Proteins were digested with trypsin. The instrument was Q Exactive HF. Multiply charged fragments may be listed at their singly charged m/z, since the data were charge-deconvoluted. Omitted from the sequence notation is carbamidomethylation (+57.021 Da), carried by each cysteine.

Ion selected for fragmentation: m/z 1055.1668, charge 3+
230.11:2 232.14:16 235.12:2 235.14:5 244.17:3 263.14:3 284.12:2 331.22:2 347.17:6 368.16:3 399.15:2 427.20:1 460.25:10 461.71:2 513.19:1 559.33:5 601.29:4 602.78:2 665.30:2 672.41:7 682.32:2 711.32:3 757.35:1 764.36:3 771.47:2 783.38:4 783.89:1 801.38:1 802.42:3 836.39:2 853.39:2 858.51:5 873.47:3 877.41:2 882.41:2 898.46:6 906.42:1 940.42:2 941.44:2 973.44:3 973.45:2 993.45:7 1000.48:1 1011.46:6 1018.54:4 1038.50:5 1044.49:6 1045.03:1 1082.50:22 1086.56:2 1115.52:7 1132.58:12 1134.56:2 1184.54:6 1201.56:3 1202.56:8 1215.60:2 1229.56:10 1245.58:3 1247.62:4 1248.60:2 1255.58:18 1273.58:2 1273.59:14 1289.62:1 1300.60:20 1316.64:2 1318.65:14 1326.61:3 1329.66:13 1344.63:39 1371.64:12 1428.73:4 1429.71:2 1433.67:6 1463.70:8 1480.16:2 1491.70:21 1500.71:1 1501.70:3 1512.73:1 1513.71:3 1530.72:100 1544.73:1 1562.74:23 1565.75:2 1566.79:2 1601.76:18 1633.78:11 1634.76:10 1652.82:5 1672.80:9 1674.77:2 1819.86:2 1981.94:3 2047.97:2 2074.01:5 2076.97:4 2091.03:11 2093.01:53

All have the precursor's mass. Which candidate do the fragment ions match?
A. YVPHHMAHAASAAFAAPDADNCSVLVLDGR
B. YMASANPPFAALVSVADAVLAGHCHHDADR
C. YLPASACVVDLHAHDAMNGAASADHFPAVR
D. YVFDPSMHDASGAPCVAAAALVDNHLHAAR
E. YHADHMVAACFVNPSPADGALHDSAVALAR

A, that is, YVPHHMAHAASAAFAAPDADNCSVLVLDGR. Compare the matched b and y ions: 28 for A, 2 for B, 3 for C, 2 for D and 1 for E.

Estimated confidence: 0.99
Ion assignments:
ion	m/z
int. AAS	230.11
y2	232.14
int. PH	235.12
a2	235.14
b2	263.14
int. APD	284.12
y3	347.17
int. PDAD	399.15
y4	460.25
int. PDADN	513.19
y5	559.33
y6	672.41
int. PHHMAH	711.32
y14-17^2	757.35
y7	771.47
y15^2	801.38
b7	836.39
y8	858.51
b8	973.45
y9	1018.54
b9	1044.49
b10	1115.52
y10	1132.58
b11-18	1184.54
b11	1202.56
b12-18	1255.58
b12	1273.59
a13	1316.64
y12	1318.65
b13-18	1326.61
b13	1344.63
y13	1433.67
a14	1463.70
b14	1491.70
y29^2	1500.71
y14-18	1512.73
y14-17	1513.71
y14	1530.72
b15-18	1544.73
b15	1562.74
y15	1601.76
b16	1633.78
y16	1672.80
y17	1819.86